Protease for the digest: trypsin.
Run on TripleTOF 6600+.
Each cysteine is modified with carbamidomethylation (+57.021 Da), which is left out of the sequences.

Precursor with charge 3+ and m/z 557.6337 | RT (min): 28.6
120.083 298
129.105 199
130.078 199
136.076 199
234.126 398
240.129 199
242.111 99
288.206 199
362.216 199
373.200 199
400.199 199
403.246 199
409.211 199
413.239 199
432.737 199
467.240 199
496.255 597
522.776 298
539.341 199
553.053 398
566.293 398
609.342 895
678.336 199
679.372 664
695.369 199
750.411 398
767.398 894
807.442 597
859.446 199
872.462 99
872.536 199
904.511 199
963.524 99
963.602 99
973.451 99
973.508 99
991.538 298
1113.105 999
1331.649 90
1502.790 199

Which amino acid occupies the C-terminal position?
Arginine, R.

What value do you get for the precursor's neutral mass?
Subtract 1.00728 from the m/z and multiply the result by 3: 1669.879 Da.

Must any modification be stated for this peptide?
Yes, the peptide is modified: acetylation on the N-terminus.

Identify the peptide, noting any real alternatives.
(+42.01)-SSHLVLAGPSALSSFR, confident, 99%

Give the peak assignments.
{"609.34": "y5", "767.40": "y7", "679.37": "b6", "496.26": "y4", "807.44": "b8", "566.29": "b5", "750.41": "b7", "120.08": "imm(F)", "522.78": "b11-H2O++", "991.54": "b10", "432.74": "y8++", "904.51": "b9", "973.51": "b10-H2O"}

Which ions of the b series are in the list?
b5, b6, b7, b8, b9 and b10.